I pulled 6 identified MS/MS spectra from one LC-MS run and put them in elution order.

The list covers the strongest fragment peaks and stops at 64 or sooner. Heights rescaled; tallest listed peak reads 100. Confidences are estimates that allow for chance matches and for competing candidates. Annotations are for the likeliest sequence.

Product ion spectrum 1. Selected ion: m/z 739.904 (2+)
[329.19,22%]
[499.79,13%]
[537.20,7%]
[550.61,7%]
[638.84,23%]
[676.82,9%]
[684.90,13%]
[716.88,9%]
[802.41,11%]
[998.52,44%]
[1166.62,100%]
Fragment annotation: 329.19 y3 | 638.84 y13-18^2 | 802.41 y8 | 998.52 y10 | 1166.62 y12
Hits: {"IAQPAPVTAVSDGPR": "good"}
Bond coverage: 4 of 14 | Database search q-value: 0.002 | Neutral mass: 1477.793 Da

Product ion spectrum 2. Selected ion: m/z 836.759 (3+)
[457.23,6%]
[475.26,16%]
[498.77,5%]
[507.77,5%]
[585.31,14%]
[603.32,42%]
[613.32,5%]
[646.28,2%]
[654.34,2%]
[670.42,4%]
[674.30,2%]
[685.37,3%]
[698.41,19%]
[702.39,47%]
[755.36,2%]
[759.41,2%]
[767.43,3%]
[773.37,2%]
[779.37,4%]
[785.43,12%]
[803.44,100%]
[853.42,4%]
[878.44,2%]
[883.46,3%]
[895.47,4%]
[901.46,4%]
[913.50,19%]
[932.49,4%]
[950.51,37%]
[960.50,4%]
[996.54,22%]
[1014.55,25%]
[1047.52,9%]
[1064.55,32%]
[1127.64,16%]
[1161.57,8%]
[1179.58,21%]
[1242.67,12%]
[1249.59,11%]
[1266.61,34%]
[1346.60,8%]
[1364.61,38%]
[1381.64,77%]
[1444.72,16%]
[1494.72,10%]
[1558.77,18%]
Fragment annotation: 457.23 internal VDEI | 475.26 y4 | 498.77 b9-18^2 | 507.77 b9^2 | 603.32 y5 | 613.32 b11-17^2 | 670.42 a6 | 685.37 y6-17 | 698.41 b6 | 702.39 y6 | 767.43 b7-18 | 785.43 b7 | 803.44 y7 | 853.42 b15^2 | 913.50 b8 | 932.49 y8-18 | 950.51 y8 | 996.54 b9-18 | 1014.55 b9 | 1047.52 y9-17 | 1064.55 y9 | 1127.64 b10 | 1161.57 y10-18 | 1179.58 y10 | 1242.67 b11 | 1249.59 y11-17 | 1266.61 y11 | 1364.61 y12-17 | 1381.64 y12 | 1444.72 b13 | 1494.72 y13 | 1558.77 b14
Hits: {"IKVDEISQTIDSDNFTVQNSVR": "firm"}
Bond coverage: 13 of 21 | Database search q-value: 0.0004 | Neutral mass: 2507.255 Da

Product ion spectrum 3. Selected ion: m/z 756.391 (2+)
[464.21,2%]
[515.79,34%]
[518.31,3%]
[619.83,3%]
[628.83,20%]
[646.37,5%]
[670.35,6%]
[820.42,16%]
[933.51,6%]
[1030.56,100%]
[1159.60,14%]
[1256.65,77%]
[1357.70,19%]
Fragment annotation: 464.21 b5-18 | 515.79 y8^2 | 518.31 y4 | 619.83 y10-18^2 | 628.83 y10^2 | 646.37 y5 | 670.35 y11-18^2 | 820.42 y6 | 933.51 y7 | 1030.56 y8 | 1159.60 y9 | 1256.65 y10 | 1357.70 y11
Hits: {"GPTPEPLC(+71.04)QVMLR": "good"}
Bond coverage: 8 of 12 | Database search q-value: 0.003 | Neutral mass: 1510.767 Da

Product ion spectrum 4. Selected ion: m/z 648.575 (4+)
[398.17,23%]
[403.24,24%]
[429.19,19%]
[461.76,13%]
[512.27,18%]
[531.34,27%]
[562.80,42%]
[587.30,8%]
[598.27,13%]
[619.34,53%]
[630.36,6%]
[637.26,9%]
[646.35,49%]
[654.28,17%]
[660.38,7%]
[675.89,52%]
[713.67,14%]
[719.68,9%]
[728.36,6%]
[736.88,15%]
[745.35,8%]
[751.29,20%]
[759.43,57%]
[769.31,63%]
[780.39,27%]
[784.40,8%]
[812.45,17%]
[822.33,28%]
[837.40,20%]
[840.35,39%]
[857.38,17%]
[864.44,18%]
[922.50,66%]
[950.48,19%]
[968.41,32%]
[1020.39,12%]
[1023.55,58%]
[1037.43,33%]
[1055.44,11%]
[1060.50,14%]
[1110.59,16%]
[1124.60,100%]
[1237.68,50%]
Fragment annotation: 403.24 y3 | 461.76 y7^2 | 512.27 y8^2 | 562.80 y9^2 | 619.34 y10^2 | 637.26 b6-18 | 646.35 y5 | 675.89 y11^2 | 751.29 b7-18 | 759.43 y6 | 769.31 b7 | 812.45 y13^2 | 822.33 b8-18 | 840.35 b8 | 922.50 y7 | 968.41 b9 | 1023.55 y8 | 1037.43 b10-18 | 1055.44 b10 | 1124.60 y9 | 1237.68 y10
Hits: {"FSLPADNAQSWLLTTYLDKDIR with an aluminium ion in place of three protons (+23.958 Da) (unlocalised)": "good"}
Neutral mass: 2590.271 Da

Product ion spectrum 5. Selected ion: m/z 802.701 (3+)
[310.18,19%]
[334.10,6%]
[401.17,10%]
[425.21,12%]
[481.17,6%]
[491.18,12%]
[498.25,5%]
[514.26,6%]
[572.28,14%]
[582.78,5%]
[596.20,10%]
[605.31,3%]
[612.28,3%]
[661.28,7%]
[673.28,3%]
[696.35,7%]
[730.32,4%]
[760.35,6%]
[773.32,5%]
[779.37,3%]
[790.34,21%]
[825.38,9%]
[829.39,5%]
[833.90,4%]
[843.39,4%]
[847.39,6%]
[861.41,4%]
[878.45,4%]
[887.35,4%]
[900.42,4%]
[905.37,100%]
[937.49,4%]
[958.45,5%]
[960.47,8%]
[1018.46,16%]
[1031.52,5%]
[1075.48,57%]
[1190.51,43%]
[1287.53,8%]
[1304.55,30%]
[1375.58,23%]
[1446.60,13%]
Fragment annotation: 401.17 b4 | 425.21 y3 | 481.17 internal DW(+31.99)F | 491.18 internal DDIM(+15.99) | 514.26 b5 | 572.28 y4 | 661.28 b6 | 696.35 b7-64 | 760.35 b7 | 773.32 y5-17 | 790.34 y5 | 829.39 b8-18 | 847.39 b8 | 887.35 y6-18 | 905.37 y6 | 960.47 b9 | 1018.46 y7 | 1031.52 b10 | 1075.48 y8 | 1190.51 y9 | 1287.53 y10-17 | 1304.55 y10 | 1375.58 y11 | 1446.60 y12
Hits: {"GIDDIM(+15.99)VSLAANDGIDW(+31.99)FDYK": "good"}
Bond coverage: 15 of 20 | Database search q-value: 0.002 | Neutral mass: 2405.081 Da

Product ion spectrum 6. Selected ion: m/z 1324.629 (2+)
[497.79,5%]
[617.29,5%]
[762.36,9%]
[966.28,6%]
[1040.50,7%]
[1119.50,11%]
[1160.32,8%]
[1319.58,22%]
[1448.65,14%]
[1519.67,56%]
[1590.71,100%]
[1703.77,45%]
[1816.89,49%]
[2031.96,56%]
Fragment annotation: 617.29 b6 | 762.36 y6 | 1119.50 y9 | 1319.58 y11 | 1448.65 y12 | 1519.67 y13 | 1590.71 y14 | 1703.77 y15 | 1816.89 y16 | 2031.96 y19
Hits: {"TDTGEIGSALLAAEEAIEDVEETER": "good"}
Bond coverage: 9 of 24 | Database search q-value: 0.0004 | Neutral mass: 2647.243 Da

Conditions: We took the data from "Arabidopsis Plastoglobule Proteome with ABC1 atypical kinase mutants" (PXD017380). Derived from Arabidopsis thaliana. The digest was prepared with trypsin. Run on Q Exactive.